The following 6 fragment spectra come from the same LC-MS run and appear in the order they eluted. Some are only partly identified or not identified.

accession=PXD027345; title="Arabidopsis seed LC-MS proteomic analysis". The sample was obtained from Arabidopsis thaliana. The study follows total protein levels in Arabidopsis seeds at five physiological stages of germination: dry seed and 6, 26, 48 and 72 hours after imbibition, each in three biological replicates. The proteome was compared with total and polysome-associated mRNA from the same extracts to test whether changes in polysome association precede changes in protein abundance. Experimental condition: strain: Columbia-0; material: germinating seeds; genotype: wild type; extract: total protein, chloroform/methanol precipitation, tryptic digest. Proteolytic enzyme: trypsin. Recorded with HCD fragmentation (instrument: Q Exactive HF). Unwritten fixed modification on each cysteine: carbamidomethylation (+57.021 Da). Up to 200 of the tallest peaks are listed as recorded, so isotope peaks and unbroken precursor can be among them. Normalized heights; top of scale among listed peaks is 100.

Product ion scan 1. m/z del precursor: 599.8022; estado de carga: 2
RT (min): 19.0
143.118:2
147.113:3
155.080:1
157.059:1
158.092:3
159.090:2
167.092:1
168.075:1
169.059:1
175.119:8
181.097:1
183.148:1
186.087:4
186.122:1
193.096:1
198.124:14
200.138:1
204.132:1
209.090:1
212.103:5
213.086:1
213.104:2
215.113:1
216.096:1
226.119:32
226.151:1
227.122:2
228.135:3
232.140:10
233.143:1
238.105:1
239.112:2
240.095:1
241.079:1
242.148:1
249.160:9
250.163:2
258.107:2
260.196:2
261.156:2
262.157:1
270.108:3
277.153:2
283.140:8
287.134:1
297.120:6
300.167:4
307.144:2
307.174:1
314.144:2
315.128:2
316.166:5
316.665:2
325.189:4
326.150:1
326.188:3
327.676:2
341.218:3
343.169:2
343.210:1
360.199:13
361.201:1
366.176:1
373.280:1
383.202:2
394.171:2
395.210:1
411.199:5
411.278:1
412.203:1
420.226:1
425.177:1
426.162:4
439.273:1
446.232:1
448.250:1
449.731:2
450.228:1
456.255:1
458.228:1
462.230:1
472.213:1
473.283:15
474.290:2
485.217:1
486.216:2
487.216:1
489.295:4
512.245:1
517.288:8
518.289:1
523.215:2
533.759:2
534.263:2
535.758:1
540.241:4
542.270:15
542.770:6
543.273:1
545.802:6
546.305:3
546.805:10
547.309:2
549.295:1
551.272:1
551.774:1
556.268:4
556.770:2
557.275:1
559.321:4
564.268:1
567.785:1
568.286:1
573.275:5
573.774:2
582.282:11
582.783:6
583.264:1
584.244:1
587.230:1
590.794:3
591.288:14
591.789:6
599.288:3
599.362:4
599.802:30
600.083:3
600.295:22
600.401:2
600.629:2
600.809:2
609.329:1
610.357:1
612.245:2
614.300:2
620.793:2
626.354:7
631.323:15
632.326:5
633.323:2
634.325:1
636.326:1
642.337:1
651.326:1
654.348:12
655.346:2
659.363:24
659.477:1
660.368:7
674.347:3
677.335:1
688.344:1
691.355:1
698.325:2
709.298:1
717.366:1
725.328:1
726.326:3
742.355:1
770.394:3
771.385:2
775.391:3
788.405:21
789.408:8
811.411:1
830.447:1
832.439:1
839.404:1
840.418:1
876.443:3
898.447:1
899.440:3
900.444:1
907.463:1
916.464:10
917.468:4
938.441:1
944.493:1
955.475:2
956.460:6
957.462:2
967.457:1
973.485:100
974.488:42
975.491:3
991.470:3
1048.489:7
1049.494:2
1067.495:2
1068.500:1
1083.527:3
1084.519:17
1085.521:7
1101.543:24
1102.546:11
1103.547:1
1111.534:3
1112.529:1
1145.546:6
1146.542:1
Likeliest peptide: PQGQEWLQGR (secure)
Peak identities: y1-NH3 = 158.092 | W immonium = 159.090 | y1 = 175.119 | internal QG = 186.087 | a2 = 198.124 | b2-NH3 = 209.090 | y2-NH3 = 215.113 | b2 = 226.119 | b2 M+1 = 227.122 | y2 = 232.140 | y2 M+1 = 233.143 | internal LQ = 242.148 | internal QE = 258.107 | b3 = 283.140 | internal GQE-H2O = 297.120 | internal QGQ = 314.144 | internal GQE = 315.128 | y3-NH3 = 343.169 | y3 = 360.199 | y3 M+1 = 361.201 | a4 = 383.202 | b4-NH3 = 394.171 | b4 = 411.199 | b4 M+1 = 412.203 | y7-H2O++ = 449.731 | y7-H2O++ M+1 = 450.228 | y4-NH3 = 456.255 | y4 = 473.283 | y4 M+1 = 474.290 | a5 = 512.245 | b5-NH3 = 523.215 | b5 = 540.241 | y9-H2O++ = 542.270 | y9-H2O++ M+1 = 542.770 | y9-H2O++ M+2 = 543.273 | y9++ = 551.272 | y9++ M+1 = 551.774 | internal QEWL = 557.275 | prec-H2O++ = 590.794 | prec-NH3++ = 591.288 | prec-NH3++ M+1 = 591.789 | prec++ = 599.802 | y5-NH3 = 642.337 | y5 = 659.363 | y5 M+1 = 660.368 | a6 = 698.325 | b6-NH3 = 709.298 | b6 = 726.326 | y6-H2O = 770.394 | y6-NH3 = 771.385 | y6 = 788.405 | y6 M+1 = 789.408 | a7 = 811.411 | b7 = 839.404 | y7-H2O = 898.447 | y7-NH3 = 899.440 | y7-NH3 M+1 = 900.444 | y7 = 916.464 | y7 M+1 = 917.468 | y8-H2O = 955.475 | y8-NH3 = 956.460 | y8-NH3 M+1 = 957.462 | b8 = 967.457 | y8 = 973.485 | y8 M+1 = 974.488 | y8 M+2 = 975.491 | y9-H2O = 1083.527 | y9-NH3 = 1084.519 | y9-NH3 M+1 = 1085.521 | y9 = 1101.543 | y9 M+1 = 1102.546 | y9 M+2 = 1103.547

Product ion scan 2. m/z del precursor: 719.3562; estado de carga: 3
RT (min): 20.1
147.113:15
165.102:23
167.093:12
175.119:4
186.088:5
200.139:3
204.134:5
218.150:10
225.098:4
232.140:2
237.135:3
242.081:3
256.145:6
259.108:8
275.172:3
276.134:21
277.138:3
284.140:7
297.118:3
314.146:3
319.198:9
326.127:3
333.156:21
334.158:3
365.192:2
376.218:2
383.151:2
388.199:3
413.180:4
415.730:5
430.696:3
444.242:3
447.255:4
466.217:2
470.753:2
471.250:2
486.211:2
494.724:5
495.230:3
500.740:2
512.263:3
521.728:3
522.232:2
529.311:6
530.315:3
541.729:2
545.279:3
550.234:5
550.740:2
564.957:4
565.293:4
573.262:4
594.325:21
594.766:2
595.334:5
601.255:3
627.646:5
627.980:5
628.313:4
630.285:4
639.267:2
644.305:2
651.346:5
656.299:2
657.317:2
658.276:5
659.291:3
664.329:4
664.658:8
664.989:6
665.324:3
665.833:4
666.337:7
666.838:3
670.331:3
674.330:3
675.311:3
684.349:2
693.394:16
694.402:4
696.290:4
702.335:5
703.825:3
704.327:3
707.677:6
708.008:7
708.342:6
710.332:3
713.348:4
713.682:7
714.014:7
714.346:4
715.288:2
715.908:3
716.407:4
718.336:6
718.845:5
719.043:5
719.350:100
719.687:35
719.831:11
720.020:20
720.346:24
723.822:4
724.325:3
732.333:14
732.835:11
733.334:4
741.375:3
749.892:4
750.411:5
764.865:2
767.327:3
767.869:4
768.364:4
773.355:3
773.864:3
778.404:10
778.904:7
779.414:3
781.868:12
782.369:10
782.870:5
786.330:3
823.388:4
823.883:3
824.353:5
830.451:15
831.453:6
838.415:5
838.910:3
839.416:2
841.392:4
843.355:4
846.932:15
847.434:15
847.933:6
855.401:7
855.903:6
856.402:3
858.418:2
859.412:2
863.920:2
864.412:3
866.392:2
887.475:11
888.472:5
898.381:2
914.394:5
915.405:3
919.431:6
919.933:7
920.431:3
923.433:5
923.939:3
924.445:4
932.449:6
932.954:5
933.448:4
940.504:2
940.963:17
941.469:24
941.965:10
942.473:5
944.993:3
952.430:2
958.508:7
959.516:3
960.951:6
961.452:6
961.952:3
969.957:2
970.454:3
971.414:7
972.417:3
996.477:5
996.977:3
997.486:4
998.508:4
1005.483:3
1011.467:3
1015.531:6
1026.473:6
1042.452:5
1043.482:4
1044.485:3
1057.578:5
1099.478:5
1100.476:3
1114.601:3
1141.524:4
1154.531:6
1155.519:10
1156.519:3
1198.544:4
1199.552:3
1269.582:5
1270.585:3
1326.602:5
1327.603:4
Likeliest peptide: no peptide assigned

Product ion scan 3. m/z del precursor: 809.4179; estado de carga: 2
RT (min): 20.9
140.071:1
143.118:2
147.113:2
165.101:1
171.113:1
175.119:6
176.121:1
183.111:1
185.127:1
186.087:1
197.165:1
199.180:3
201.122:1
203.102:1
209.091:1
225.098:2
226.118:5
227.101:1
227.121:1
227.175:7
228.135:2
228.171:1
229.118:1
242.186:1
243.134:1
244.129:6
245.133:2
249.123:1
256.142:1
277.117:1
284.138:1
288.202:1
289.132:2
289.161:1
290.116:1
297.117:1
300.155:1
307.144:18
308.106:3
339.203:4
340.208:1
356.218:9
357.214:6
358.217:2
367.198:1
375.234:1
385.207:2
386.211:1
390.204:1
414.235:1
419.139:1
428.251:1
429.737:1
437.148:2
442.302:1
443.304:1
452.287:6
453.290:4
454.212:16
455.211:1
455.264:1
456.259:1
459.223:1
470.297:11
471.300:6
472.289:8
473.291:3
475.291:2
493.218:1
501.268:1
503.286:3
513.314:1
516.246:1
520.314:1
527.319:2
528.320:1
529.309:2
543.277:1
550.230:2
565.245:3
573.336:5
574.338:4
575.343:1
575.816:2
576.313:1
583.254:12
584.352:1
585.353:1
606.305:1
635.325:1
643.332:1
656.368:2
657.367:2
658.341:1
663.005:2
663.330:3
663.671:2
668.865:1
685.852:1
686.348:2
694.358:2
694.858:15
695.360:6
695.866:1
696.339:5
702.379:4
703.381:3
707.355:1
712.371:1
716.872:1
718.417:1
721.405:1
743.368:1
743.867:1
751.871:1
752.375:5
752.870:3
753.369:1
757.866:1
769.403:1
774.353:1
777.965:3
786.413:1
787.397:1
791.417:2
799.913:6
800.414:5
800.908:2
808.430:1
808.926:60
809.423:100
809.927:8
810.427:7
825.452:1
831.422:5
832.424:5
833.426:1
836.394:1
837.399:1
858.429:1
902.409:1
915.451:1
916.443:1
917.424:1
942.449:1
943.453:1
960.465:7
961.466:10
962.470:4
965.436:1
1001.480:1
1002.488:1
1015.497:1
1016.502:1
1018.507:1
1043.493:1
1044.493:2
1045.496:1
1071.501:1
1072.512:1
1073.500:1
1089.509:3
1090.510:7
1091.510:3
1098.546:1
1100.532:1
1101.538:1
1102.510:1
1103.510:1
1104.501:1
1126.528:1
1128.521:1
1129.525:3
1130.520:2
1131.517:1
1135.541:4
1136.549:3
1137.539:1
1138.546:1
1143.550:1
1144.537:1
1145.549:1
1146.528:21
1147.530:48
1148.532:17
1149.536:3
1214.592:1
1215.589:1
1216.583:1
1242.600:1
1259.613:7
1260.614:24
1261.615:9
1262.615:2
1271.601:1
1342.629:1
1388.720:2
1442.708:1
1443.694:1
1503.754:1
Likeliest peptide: LDKLGEEEETPSIR as its M+2 isotope (secure)
Peak identities: y1 = 175.119 | y1 M+1 = 176.121 | a2 = 201.122 | b2 = 229.118 | y2 = 288.202 | internal LGE = 300.155 | b3-H2O = 339.203 | b3-H2O M+1 = 340.208 | b3 = 357.214 | b3 M+1 = 358.217 | y3 = 375.234 | internal DKLG = 414.235 | internal KLGE = 428.251 | a4 = 442.302 | a4 M+1 = 443.304 | b4-H2O = 452.287 | b4-H2O M+1 = 453.290 | y4-NH3 = 455.264 | b4 = 470.297 | b4 M+1 = 471.300 | y4 = 472.289 | y4 M+1 = 473.291 | b5 = 527.319 | b5 M+1 = 528.320 | y5 = 573.336 | y5 M+1 = 574.338 | y5 M+2 = 575.343 | b6 = 656.368 | b6 M+1 = 657.367 | y12++ = 694.358 | y12++ M+1 = 694.858 | y12++ M+2 = 695.360 | y12++ M+3 = 695.866 | y6 = 702.379 | y6 M+1 = 703.381 | y13++ = 751.871 | y13++ M+1 = 752.375 | y13++ M+2 = 752.870 | y13++ M+3 = 753.369 | y7 = 831.422 | y7 M+1 = 832.424 | y7 M+2 = 833.426 | y8-H2O = 942.449 | y8-H2O M+1 = 943.453 | y8 = 960.465 | y8 M+1 = 961.466 | y8 M+2 = 962.470 | a9 = 1015.497 | a9 M+1 = 1016.502 | b9 = 1043.493 | b9 M+1 = 1044.493 | b9 M+2 = 1045.496 | y9-H2O = 1071.501 | y9-H2O M+1 = 1072.512 | y9 = 1089.509 | y9 M+1 = 1090.510 | y9 M+2 = 1091.510 | b10-H2O = 1126.528 | y10-H2O = 1128.521 | y10-H2O M+1 = 1129.525 | y10-H2O M+2 = 1130.520 | y10-H2O M+3 = 1131.517 | b10 = 1144.537 | b10 M+1 = 1145.549 | y10 = 1146.528 | y10 M+1 = 1147.530 | y10 M+2 = 1148.532 | y10 M+3 = 1149.536 | y11 = 1259.613 | y11 M+1 = 1260.614 | y11 M+2 = 1261.615 | y11 M+3 = 1262.615

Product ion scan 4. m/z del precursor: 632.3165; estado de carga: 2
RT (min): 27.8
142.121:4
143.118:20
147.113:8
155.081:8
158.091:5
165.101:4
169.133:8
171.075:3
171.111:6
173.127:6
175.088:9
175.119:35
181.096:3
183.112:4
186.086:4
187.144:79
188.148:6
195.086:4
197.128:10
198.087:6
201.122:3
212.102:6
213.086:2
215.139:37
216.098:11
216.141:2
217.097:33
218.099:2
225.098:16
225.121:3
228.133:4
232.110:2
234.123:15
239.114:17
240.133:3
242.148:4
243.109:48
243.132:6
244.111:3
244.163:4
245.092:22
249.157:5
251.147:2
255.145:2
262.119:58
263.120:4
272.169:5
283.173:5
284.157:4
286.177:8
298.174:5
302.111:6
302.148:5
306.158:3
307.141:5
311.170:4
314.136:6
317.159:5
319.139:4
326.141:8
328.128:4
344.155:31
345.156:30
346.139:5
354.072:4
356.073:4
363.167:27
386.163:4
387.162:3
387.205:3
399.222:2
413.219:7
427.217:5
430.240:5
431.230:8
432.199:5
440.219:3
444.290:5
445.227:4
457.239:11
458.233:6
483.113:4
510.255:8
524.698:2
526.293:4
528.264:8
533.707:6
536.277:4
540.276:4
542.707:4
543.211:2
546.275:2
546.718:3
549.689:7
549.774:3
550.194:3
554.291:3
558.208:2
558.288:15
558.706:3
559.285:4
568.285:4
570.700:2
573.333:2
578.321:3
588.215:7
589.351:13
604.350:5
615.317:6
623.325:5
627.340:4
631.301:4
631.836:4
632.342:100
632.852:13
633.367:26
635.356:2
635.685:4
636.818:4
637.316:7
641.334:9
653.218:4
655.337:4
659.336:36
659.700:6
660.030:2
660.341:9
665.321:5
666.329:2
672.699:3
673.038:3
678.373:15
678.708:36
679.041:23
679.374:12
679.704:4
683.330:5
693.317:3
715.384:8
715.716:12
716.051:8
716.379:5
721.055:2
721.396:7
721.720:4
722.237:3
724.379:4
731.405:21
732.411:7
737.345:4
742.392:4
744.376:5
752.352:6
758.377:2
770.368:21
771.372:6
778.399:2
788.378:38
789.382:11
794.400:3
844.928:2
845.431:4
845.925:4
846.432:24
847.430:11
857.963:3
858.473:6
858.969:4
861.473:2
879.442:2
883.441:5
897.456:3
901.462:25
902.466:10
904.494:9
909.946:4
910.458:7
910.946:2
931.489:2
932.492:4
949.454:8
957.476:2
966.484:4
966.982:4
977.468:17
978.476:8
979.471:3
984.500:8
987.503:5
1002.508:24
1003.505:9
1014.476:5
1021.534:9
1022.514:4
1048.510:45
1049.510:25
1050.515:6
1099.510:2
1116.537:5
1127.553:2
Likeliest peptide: FNTLETTLTHS (secure)
Peak identities: y2-H2O = 225.098 | a2 = 234.123 | y2 = 243.109 | y2 M+1 = 244.111 | b2-NH3 = 245.092 | b2 = 262.119 | b2 M+1 = 263.120 | y3-H2O = 326.141 | y3 = 344.155 | b3-NH3 = 346.139 | b3 = 363.167 | internal TLET = 445.227 | y4 = 457.239 | b4-H2O = 458.233 | y5-H2O = 540.276 | y10-H2O++ = 549.774 | y5 = 558.288 | y6 = 659.336 | y6 M+1 = 660.341 | y7-H2O = 770.368 | y7-H2O M+1 = 771.372 | y7 = 788.378 | y7 M+1 = 789.382 | y8-H2O = 883.441 | y8 = 901.462 | y8 M+1 = 902.466 | y9-H2O = 984.500 | y9 = 1002.508 | y9 M+1 = 1003.505

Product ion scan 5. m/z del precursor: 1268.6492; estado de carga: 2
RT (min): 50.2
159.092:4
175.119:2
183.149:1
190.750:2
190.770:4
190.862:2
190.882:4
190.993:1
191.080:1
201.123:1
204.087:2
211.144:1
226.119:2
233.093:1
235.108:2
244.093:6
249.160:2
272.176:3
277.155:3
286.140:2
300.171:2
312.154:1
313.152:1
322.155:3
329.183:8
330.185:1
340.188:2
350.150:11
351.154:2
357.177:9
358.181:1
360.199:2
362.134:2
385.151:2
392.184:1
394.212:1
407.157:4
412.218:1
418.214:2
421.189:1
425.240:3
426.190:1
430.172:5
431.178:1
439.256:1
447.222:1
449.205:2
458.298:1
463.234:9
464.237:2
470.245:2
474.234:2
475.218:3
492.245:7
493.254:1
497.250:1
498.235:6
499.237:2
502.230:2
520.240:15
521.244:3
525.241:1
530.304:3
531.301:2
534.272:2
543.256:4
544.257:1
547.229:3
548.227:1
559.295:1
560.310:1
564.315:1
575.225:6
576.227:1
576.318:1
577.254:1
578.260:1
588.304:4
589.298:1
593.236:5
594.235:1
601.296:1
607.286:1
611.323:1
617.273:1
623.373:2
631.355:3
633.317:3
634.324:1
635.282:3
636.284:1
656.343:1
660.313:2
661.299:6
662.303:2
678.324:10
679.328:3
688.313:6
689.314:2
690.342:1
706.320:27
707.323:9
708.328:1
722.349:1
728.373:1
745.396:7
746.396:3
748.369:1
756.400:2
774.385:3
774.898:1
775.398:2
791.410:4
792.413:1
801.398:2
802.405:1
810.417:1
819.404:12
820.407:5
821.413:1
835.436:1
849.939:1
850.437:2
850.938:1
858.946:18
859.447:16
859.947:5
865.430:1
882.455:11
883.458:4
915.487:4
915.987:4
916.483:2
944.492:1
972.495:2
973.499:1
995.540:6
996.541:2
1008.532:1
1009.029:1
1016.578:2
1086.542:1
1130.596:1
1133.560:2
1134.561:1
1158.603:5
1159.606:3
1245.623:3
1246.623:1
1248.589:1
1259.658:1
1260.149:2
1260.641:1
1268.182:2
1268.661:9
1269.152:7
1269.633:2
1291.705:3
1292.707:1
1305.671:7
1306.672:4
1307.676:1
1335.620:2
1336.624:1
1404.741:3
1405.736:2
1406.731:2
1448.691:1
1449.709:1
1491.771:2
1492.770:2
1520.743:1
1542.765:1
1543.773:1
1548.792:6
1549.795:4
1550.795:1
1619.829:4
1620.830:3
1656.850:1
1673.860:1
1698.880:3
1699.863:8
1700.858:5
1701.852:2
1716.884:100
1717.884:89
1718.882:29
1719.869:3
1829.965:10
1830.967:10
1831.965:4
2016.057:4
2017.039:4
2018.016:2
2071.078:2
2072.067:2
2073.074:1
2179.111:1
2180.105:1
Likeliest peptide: AGDIYWIPAGSVFYLHNTGLGQR as its M+1 isotope (secure)
Peak identities: W immonium = 159.092 | y1 = 175.119 | internal IP-CO = 183.149 | internal IP = 211.144 | internal PAG = 226.119 | b3 = 244.093 | internal IY-CO = 249.160 | internal WI-CO = 272.176 | internal IY = 277.155 | internal GDI = 286.140 | internal WI = 300.171 | internal PAGS = 313.152 | internal YW-CO = 322.155 | a4 = 329.183 | a4 M+1 = 330.185 | internal YW = 350.150 | internal YW M+1 = 351.154 | b4 = 357.177 | b4 M+1 = 358.181 | y3 = 360.199 | internal DIY = 392.184 | internal PAGSV = 412.218 | internal GDIY = 449.205 | internal IYW = 463.234 | internal IYW M+1 = 464.237 | a5 = 492.245 | b5-H2O = 502.230 | b5 = 520.240 | b5 M+1 = 521.244 | y5 = 530.304 | internal IYWI = 576.318 | internal DIYW = 578.260 | y6 = 631.355 | a6 = 678.324 | a6 M+1 = 679.328 | b6-H2O = 688.313 | b6-H2O M+1 = 689.314 | b6 = 706.320 | b6 M+1 = 707.323 | b6 M+2 = 708.328 | y7-NH3 = 728.373 | y7 = 745.396 | y7 M+1 = 746.396 | y14++ = 774.898 | y14++ M+1 = 775.398 | a7 = 791.410 | a7 M+1 = 792.413 | b7-H2O = 801.398 | b7-H2O M+1 = 802.405 | y15++ = 810.417 | b7 = 819.404 | b7 M+1 = 820.407 | b7 M+2 = 821.413 | y16-H2O++ = 849.939 | y16-NH3++ = 850.437 | y16-NH3++ M+1 = 850.938 | y16++ = 858.946 | y16++ M+1 = 859.447 | y16++ M+2 = 859.947 | y8-NH3 = 865.430 | y8 = 882.455 | y8 M+1 = 883.458 | y17++ = 915.487 | y17++ M+1 = 915.987 | y17++ M+2 = 916.483 | y9 = 995.540 | y9 M+1 = 996.541 | y18++ = 1008.532 | y18++ M+1 = 1009.029 | y10 = 1158.603 | y10 M+1 = 1159.606 | y11 = 1305.671 | y11 M+1 = 1306.672 | y11 M+2 = 1307.676 | y12 = 1404.741 | y12 M+1 = 1405.736 | y12 M+2 = 1406.731 | y13 = 1491.771 | y13 M+1 = 1492.770 | y14 = 1548.792 | y14 M+1 = 1549.795 | y14 M+2 = 1550.795 | y15 = 1619.829 | y15 M+1 = 1620.830 | y16-H2O = 1698.880 | y16-NH3 = 1699.863 | y16-NH3 M+1 = 1700.858 | y16-NH3 M+2 = 1701.852 | y16 = 1716.884 | y16 M+1 = 1717.884 | y16 M+2 = 1718.882 | y17 = 1829.965 | y17 M+1 = 1830.967 | y17 M+2 = 1831.965 | y18 = 2016.057 | y19 = 2179.111 | y19 M+1 = 2180.105

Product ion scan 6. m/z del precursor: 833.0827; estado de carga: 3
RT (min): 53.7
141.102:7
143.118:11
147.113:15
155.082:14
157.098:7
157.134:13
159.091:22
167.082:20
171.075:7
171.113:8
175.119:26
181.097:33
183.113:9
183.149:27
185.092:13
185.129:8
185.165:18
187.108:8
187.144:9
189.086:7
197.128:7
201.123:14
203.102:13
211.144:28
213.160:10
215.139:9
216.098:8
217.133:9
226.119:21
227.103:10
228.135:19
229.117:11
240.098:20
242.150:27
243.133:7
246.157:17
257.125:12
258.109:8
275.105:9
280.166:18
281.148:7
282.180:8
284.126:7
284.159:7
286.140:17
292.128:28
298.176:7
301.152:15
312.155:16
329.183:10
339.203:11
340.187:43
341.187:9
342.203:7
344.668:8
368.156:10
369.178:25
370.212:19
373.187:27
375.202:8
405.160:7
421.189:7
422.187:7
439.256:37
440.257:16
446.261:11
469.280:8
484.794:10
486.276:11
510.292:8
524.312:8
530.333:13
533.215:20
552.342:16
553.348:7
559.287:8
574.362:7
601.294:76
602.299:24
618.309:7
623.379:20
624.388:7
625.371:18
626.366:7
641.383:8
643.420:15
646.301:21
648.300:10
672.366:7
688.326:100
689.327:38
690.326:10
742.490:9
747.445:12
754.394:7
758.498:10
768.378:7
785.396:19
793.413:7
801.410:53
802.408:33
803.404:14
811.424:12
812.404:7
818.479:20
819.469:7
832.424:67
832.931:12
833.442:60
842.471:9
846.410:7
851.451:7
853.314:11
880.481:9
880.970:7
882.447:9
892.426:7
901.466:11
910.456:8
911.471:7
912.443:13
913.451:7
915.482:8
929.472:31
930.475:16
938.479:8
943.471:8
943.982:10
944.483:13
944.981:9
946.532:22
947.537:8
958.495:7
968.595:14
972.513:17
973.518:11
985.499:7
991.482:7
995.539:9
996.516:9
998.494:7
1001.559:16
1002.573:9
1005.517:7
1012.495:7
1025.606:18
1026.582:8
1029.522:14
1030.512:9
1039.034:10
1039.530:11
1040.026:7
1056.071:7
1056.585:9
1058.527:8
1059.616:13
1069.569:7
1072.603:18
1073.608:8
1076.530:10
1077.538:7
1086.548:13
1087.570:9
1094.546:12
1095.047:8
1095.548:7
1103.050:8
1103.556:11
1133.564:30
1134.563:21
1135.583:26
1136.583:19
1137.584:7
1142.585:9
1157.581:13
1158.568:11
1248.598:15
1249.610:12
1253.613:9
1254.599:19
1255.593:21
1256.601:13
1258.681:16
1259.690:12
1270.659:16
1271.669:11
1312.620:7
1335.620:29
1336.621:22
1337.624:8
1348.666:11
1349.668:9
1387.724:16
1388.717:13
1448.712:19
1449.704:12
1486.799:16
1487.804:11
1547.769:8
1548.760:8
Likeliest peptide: YQQSTESSVVEWANEALKGLEK as its M+1 isotope (probable)
Peak identities: y1 = 147.113 | W immonium = 159.091 | b2-NH3 = 275.105 | b2 = 292.128 | y4 = 446.261 | y5 = 574.362 | y16++ = 880.481 | y9 = 1001.559 | y19-NH3++ = 1030.512 | y19++ = 1039.034 | y19++ M+1 = 1039.530 | y19++ M+2 = 1040.026 | y10 = 1072.603 | y10 M+1 = 1073.608 | y20-NH3++ = 1094.546 | y20-NH3++ M+1 = 1095.047 | y20-NH3++ M+2 = 1095.548 | y20++ = 1103.050 | y20++ M+1 = 1103.556 | y21-NH3++ = 1158.568 | y11 = 1258.681 | y11 M+1 = 1259.690 | y12 = 1387.724 | y12 M+1 = 1388.717 | y13 = 1486.799 | y13 M+1 = 1487.804